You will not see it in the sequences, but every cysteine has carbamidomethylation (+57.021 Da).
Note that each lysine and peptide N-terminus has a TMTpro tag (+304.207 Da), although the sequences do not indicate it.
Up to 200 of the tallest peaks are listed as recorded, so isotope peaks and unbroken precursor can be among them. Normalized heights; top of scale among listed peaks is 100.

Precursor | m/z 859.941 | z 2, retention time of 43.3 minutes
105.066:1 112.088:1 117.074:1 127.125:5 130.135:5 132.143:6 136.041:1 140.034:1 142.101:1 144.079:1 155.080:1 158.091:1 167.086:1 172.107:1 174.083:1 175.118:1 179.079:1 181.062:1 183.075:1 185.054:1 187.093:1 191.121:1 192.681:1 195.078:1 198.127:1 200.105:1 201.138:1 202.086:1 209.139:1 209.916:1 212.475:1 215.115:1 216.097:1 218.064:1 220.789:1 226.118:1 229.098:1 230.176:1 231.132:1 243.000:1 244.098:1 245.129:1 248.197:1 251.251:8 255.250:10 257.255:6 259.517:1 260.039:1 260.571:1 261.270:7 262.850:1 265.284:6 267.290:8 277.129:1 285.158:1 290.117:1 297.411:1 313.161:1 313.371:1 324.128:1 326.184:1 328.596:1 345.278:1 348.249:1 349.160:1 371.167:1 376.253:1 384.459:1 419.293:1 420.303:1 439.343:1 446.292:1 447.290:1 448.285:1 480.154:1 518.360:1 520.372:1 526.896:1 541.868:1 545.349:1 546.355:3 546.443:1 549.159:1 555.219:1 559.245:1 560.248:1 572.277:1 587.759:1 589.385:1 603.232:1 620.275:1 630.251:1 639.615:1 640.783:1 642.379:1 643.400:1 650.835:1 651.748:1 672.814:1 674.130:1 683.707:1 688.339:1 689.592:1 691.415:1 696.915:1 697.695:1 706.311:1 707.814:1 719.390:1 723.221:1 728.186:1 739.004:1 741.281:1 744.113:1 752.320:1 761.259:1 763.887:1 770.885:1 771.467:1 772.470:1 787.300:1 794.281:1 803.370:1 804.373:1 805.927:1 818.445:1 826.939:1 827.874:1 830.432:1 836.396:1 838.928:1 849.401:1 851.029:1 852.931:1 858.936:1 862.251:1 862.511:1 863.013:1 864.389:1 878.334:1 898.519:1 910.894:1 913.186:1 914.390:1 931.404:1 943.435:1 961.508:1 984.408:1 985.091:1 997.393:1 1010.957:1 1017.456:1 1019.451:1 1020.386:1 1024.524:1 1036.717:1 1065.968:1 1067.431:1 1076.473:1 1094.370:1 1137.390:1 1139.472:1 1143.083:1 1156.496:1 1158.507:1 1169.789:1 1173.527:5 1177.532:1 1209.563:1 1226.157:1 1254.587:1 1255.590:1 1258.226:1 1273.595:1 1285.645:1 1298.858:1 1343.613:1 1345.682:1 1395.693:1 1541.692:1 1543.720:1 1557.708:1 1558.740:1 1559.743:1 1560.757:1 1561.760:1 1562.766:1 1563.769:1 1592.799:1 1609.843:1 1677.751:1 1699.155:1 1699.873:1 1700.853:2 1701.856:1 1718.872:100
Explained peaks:
  112.088 Imm-R-NH3
  127.125 reporter ion
  130.135 reporter ion
  132.143 reporter ion
  158.091 y1-NH3
  175.118 y1
  245.129 y2-NH3
  376.253 b1
  419.293 a2
  447.290 b2
  518.360 a3
  546.355 b3
  643.400 b4
  706.311 y6
  771.467 b6
  772.470 b6 M+1
  931.404 y8-NH3
  1019.451 y9
  1076.473 y10
  1156.496 y11-NH3
  1173.527 y11
  1254.587 y12-H2O
  1255.590 y12-H2O M+1
  1343.613 y13
  1718.872 precursor
Sequence: AAVPGAQNSNENSR
Chance of being right: 0.60
Alternative assignments: another sequence or form 0.40
Observed mass: 1717.867 Da

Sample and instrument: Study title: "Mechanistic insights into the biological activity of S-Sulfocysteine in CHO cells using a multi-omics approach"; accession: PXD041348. Species sampled: Cricetulus griseus. Experimental condition: run type: fraction series; strain: CHO-K1 GS; material: cells; extract: tryptic peptides, high pH reversed-phase fraction; fraction: fraction 2. The enzyme used for digestion was trypsin. The instrument used was timsTOF Pro.